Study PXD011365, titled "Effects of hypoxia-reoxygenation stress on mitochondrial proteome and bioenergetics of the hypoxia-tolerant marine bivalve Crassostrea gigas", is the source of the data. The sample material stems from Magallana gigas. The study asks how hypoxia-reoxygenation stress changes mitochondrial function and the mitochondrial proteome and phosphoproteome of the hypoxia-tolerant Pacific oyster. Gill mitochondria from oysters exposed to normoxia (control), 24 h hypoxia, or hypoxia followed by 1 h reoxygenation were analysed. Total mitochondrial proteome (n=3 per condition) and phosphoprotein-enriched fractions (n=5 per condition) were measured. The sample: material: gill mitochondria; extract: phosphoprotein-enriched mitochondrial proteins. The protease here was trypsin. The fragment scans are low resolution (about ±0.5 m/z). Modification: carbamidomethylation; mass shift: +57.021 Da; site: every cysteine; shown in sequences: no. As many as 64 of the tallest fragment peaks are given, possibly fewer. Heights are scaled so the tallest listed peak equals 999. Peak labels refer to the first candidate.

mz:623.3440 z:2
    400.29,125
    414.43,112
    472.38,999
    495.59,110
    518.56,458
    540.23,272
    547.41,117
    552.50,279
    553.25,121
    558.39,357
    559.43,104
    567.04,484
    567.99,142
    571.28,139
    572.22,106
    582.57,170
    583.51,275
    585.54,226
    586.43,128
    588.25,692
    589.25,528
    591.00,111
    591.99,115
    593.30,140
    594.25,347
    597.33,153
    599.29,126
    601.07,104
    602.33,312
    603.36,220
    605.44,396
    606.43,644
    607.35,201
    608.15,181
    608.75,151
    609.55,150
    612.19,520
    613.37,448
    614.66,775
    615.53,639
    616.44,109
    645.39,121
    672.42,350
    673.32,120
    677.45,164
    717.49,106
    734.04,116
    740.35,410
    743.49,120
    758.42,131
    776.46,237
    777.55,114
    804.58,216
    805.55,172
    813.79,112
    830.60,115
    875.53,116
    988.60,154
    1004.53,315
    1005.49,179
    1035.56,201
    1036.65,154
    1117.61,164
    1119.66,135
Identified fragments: 602.33 y5, 717.49 y6, 804.58 y7, 1004.53 y9, 1117.61 y10, 758.42 b7, 614.66 precursor-H2O 2+, 1005.49 y9 isotope
What it could be:
  KLSLSDNEIAR (confidence 0.90)
Elemental formula: C52H92N16O19
Theoretical neutral mass: 1244.6725 Da
Error: +0.8 ppm
Intensity explained: 14%
Cleavages seen: 6 of 10
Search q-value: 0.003
Stretches of unproven order: S3-L4, E8-R11